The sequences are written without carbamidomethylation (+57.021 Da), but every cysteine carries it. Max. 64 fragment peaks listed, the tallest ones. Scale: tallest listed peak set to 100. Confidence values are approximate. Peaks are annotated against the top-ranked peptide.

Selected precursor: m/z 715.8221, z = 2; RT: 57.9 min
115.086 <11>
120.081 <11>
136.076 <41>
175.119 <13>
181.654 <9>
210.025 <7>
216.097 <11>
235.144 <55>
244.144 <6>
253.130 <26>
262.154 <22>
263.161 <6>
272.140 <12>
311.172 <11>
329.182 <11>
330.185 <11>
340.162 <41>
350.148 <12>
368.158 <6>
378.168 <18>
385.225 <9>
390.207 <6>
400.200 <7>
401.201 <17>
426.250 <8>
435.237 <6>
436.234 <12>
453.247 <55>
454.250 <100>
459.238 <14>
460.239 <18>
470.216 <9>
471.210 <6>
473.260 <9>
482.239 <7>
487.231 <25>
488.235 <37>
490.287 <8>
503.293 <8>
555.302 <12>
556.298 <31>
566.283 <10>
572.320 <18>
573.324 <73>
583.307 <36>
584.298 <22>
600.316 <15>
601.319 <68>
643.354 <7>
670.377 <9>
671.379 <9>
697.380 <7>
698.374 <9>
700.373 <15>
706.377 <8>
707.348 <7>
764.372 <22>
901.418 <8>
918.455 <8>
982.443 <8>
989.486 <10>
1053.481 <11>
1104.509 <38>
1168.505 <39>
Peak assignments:
  175.119 y1
  262.154 y2
  390.207 y3
  503.293 y4
  707.348 y6
  764.372 y7
  982.443 y8
  1053.481 y9
  1168.505 y10
  378.168 b3
  244.144 y2-H2O
  643.354 y6-CH4SO
  700.373 y7-CH4SO
  989.486 y9-CH4SO
  1104.509 y10-CH4SO
  235.144 a2
  311.172 internal IQS-H2O
  329.182 internal IQS
  136.076 imm. Y
Match: YVDAW(+31.99)GGM(+15.99)IQSR
Posterior probability: 0.90
Competing matches: n/a
Modified residues: dioxidation on W5 and oxidation on M8 | Bonds covered: 9 of 11 | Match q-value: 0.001 | Protein: Aldo-keto reductase Rv2971 (Rv2971, P9WQA5) | Location: 124-135 | Observed mass: 1429.630 Da | Order not fixed by the main ion series: Y1-V2, G7-M8

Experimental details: The sample was obtained from Mycobacterium tuberculosis H37Rv. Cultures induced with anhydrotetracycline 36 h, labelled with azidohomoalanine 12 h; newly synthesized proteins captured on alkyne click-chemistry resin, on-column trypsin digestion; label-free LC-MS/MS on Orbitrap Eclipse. Digest: trypsin. What were the spectra measured on? Orbitrap Eclipse.